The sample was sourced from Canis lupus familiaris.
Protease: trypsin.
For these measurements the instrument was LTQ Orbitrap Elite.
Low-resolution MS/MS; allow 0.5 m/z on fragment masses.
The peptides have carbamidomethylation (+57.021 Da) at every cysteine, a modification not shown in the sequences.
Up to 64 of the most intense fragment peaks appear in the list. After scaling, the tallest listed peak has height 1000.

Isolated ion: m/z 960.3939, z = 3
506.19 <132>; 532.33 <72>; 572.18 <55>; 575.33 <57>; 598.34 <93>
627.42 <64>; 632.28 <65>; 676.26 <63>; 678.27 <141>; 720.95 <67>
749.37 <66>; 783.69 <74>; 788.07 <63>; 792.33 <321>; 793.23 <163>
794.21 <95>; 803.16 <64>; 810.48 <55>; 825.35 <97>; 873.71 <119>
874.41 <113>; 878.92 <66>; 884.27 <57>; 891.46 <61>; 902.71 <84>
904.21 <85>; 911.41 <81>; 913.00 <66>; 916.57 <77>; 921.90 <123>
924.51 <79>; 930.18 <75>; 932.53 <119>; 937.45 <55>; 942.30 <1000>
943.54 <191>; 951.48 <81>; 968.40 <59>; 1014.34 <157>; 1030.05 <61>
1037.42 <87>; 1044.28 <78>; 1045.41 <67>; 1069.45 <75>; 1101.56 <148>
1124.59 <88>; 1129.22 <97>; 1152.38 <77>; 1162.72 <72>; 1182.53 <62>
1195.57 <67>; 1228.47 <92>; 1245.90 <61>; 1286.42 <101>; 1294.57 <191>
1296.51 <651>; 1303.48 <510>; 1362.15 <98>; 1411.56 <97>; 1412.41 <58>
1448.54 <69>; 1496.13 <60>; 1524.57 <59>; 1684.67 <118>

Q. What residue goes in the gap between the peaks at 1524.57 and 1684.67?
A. The gap comes to 160.10. The residue that fits is cysteine (C) with carbamidomethylation, residue mass 160.03.

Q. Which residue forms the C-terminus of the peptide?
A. R (arginine).

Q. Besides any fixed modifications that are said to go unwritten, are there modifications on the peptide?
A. Modifications to report: none.

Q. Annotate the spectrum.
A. 506.19 [b4] | 598.34 [b10²⁺] | 678.27 [y5] | 792.33 [b13²⁺ or y20³⁺] | 902.71 [b23³⁺ or y23-H2O³⁺] | 913.00 [b16-H2O²⁺] | 921.90 [b16²⁺] | 924.51 [a8] | 1037.42 [y8] | 1044.28 [b18²⁺] | 1101.56 [b19²⁺] | 1152.38 [y9] | 1195.57 [b10] | 1245.90 [b21²⁺] | 1294.57 [b22-H2O²⁺] | 1296.51 [y11] | 1303.48 [b22²⁺] | 1362.15 [y23²⁺] | 1411.56 [y12] | 1412.41 [y12 M+1] | 1524.57 [y13] | 1684.67 [y14]

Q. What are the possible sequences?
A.
* RHLVCNGDKDCLDGSDEDDCEDVR - 99%

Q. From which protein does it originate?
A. MACPF domain-containing protein (A0A8C0RAW4), residues 114 to 137 (other genes whose proteins hold it: 1).

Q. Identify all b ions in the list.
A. b4, b10, b16, b18, b19, b21 and b22.